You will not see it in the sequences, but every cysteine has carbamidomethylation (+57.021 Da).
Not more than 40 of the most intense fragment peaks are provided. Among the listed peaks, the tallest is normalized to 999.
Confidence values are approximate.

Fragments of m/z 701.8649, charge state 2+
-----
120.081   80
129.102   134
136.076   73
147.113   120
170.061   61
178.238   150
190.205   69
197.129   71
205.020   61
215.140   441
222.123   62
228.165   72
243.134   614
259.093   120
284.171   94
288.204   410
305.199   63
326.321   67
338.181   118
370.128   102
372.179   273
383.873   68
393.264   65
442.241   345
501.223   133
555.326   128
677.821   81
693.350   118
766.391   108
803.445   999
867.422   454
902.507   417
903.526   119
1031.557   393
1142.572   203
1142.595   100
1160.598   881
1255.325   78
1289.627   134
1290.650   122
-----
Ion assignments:
  803.445 y7
  1160.598 y10
  243.134 b2
  215.140 a2
  902.507 y8
  1031.557 y9
  442.241 y4
  372.179 b3
  129.102 y1-H2O
  1289.627 y11
  501.223 b4
  555.326 y5
  147.113 y1
  259.093 internal EE
  693.350 precursor-NH3²⁺
  1142.595 y10-H2O
  284.171 y2
  120.081 immonium F
Top candidate: IEEEVTFLGTHK [99%]
Mods: none | Formula: C63H99N15O21 | Matched intensity: 67% | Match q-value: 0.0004 | Protein: Tether containing UBX domain for GLUT4 isoform X1 (LOC113495775, A0A7E5VQQ9) | Species: Trichoplusia ni | Neutral mass: 1401.715 Da | Order not fixed by the main ion series: T6-F7, G9-T10

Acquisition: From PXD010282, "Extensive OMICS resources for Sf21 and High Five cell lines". The study covers Spodoptera frugiperda and Trichoplusia ni. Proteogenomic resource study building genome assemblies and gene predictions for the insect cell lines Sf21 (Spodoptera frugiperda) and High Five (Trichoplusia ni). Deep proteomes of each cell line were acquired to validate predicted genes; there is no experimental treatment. The sample: strain: High Five; material: cells; extract: tryptic peptides, high pH reversed-phase prefractionated; method: MaxQuant Andromeda peak list, HCD FTMS. Proteolytic enzyme: trypsin. These are deconvoluted peaks, so an ion of higher charge, the precursor included, can appear at its 1+ m/z.